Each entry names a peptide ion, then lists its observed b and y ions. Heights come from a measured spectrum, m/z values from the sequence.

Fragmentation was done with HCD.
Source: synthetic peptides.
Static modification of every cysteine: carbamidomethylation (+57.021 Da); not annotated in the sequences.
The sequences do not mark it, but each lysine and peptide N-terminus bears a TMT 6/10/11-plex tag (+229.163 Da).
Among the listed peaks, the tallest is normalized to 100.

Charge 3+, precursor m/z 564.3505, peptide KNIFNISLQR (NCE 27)
pk 175.119 100 <y1>
pk 294.218 36 <b1++>
pk 351.239 36 <b2++>
pk 407.781 100 <b3++>
pk 481.315 50 <b4++>
pk 503.294 36 <y4>
pk 538.337 64 <b5++>
pk 594.879 57 <b6++>
pk 638.395 86 <b7++>
pk 694.937 50 <b8++>
pk 730.421 36 <y6>
pk 758.966 64 <b9++>
pk 877.489 43 <y7>
pk 990.573 7 <y8>
pk 1104.616 14 <y9>

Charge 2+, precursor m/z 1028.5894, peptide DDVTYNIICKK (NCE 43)
pk 345.197 23 <b1>
pk 376.276 21 <y1>
pk 460.224 100 <b2>
pk 559.292 19 <b3>
pk 560.370 4 <y5++>
pk 660.340 19 <b4>
pk 733.534 8 <y2>
pk 823.404 10 <b5>
pk 893.564 13 <y3>
pk 937.446 23 <b6>
pk 1006.648 6 <y4>
pk 1050.531 6 <b7>

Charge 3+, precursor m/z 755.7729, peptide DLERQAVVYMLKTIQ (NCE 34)
pk 147.076 74 <y1>
pk 260.160 17 <y2>
pk 345.197 53 <b1>
pk 372.216 40 <b4++>
pk 436.245 23 <b5++>
pk 458.281 15 <b2>
pk 471.764 34 <b6++>
pk 521.298 77 <b7++>
pk 570.832 100 <b8++>
pk 587.324 26 <b3>
pk 652.364 100 <b9++>
pk 717.884 79 <b10++>
pk 718.466 28 <y4>
pk 743.425 13 <b4>
pk 774.426 40 <b11++>
pk 831.550 40 <y5>
pk 839.997 19 <y12++>
pk 871.484 17 <b5>
pk 953.055 19 <b12++>
pk 961.061 43 <y14++>
pk 962.591 40 <y6>
pk 1003.579 15 <b13++>
pk 1041.589 19 <b7>
pk 1125.654 42 <y7>
pk 1140.657 13 <b8>
pk 1224.722 13 <y8>
pk 1434.761 11 <b10>

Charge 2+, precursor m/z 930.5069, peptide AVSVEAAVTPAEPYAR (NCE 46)
pk 175.119 49 <y1>
pk 246.156 9 <y2>
pk 301.207 100 <b1>
pk 400.276 44 <b2>
pk 409.219 2 <y3>
pk 487.308 55 <b3>
pk 506.272 62 <y4>
pk 586.376 23 <b4>
pk 635.315 2 <y5>
pk 706.352 1 <y6>
pk 715.419 56 <b5>
pk 786.456 36 <b6>
pk 803.405 11 <y7>
pk 857.493 28 <b7>
pk 904.452 2 <y8>
pk 956.561 4 <b8>
pk 1003.521 1 <y9>
pk 1057.609 2 <b9>
pk 1074.558 2 <y10>
pk 1145.595 4 <y11>
pk 1274.638 2 <y12>
pk 1373.706 1 <y13>
pk 1460.738 2 <y14>

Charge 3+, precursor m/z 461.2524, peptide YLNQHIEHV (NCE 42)
pk 118.086 12 <y1>
pk 255.145 39 <y2>
pk 317.669 3 <y5++>
pk 384.188 10 <y3>
pk 393.234 100 <b1>
pk 443.243 13 <b5++>
pk 497.272 9 <y4>
pk 499.785 1 <b6++>
pk 506.318 49 <b2>
pk 564.306 1 <b7++>
pk 620.361 47 <b3>
pk 634.331 2 <y5>
pk 748.419 53 <b4>
pk 885.478 5 <b5>

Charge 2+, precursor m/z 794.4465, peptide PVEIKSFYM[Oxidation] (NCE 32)
pk 166.053 5 <y1>
pk 327.223 2 <b1>
pk 329.117 8 <y2>
pk 426.291 23 <b2>
pk 513.342 30 <b5++>
pk 555.334 46 <b3>
pk 556.858 26 <b6++>
pk 630.392 89 <b7++>
pk 668.418 19 <b4>
pk 711.924 100 <b8++>
pk 920.475 10 <y5>
pk 1025.676 5 <b5>
pk 1033.559 8 <y6>
pk 1112.708 2 <b6>
pk 1162.602 9 <y7>
pk 1259.776 3 <b7>
pk 1261.670 3 <y8>

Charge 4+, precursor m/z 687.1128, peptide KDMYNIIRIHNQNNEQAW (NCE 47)
pk 205.097 53 <y1>
pk 276.134 14 <y2>
pk 294.218 7 <b1++>
pk 351.731 100 <b2++>
pk 417.251 20 <b3++>
pk 498.295 20 <b8+++>
pk 498.783 17 <b4++>
pk 535.990 2 <b9+++>
pk 555.805 65 <b5++>
pk 581.676 13 <b10+++>
pk 587.428 9 <b1>
pk 612.347 30 <b6++>
pk 619.690 11 <b11+++>
pk 662.377 6 <b12+++>
pk 668.889 10 <b7++>
pk 700.391 3 <b13+++>
pk 702.455 11 <b2>
pk 746.939 7 <b8++>
pk 833.496 2 <b3>
pk 872.011 2 <b10++>
pk 996.559 2 <b4>
pk 1110.602 4 <b5>
pk 1223.686 3 <b6>
pk 1336.770 2 <b7>

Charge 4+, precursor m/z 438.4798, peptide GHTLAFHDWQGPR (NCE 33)
pk 136.589 2 <y2++>
pk 175.119 20 <y1>
pk 212.629 48 <b2++>
pk 263.153 39 <b3++>
pk 272.172 14 <y2>
pk 287.192 24 <b1>
pk 319.695 24 <b4++>
pk 329.193 100 <y3>
pk 331.854 9 <b7+++>
pk 355.213 47 <b5++>
pk 370.196 15 <b8+++>
pk 424.251 78 <b2>
pk 428.748 6 <b6++>
pk 432.223 6 <b9+++>
pk 448.212 67 <y7++>
pk 457.252 86 <y4>
pk 497.277 8 <b7++>
pk 521.746 18 <y8++>
pk 525.298 18 <b3>
pk 554.790 41 <b8++>
pk 557.265 25 <y9++>
pk 613.807 11 <y10++>
pk 638.382 7 <b4>
pk 643.331 58 <y5>
pk 647.830 2 <b9++>
pk 664.331 3 <y11++>
pk 709.419 19 <b5>
pk 758.358 48 <y6>
pk 856.488 12 <b6>
pk 895.417 14 <y7>
pk 1042.485 3 <y8>
pk 1113.522 3 <y9>

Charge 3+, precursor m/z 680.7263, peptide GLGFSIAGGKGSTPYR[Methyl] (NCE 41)
pk 189.135 100 <y1>
pk 287.192 55 <b1>
pk 400.276 31 <b2>
pk 449.251 23 <y3>
pk 457.297 44 <b3>
pk 550.298 4 <y4>
pk 583.330 5 <y9++>
pk 604.366 38 <b4>
pk 618.849 6 <y10++>
pk 637.330 4 <y5>
pk 673.913 4 <b10++>
pk 675.391 13 <y11++>
pk 691.398 60 <b5>
pk 694.352 11 <y6>
pk 702.424 3 <b11++>
pk 718.907 3 <y12++>
pk 745.940 6 <b12++>
pk 804.482 12 <b6>
pk 875.519 10 <b7>
pk 932.540 3 <b8>
pk 989.562 3 <b9>
pk 1165.653 8 <y9>
pk 1236.690 8 <y10>
pk 1436.806 4 <y12>